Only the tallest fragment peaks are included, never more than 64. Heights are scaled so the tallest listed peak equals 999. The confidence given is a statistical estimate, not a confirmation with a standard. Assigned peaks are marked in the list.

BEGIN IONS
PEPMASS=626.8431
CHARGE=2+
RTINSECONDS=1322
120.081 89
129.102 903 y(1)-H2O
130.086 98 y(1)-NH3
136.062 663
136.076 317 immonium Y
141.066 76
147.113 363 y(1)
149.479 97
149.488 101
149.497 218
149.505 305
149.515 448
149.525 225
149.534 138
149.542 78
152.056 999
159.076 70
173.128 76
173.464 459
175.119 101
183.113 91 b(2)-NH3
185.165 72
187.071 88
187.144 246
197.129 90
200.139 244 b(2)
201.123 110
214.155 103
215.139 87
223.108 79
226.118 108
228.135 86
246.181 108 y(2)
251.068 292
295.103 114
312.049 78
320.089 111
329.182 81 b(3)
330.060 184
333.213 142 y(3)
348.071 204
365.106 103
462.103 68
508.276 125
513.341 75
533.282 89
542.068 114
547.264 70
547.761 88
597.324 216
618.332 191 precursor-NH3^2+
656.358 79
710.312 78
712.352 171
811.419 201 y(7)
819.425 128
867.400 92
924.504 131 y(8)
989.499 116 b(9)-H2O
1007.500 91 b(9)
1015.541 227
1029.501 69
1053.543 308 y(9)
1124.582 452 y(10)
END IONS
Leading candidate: KAELIDYSSVK
P(correct): 99%
Chemical formula: C56H93N13O19; Theoretical neutral mass: 1251.6711 Da; Matched intensity: 32%; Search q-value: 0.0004; Neutral mass: 1251.672 Da; Order not fixed by the main ion series: I5-S8

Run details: Cleavage enzyme: trypsin. Acquisition: HCD on Orbitrap Fusion.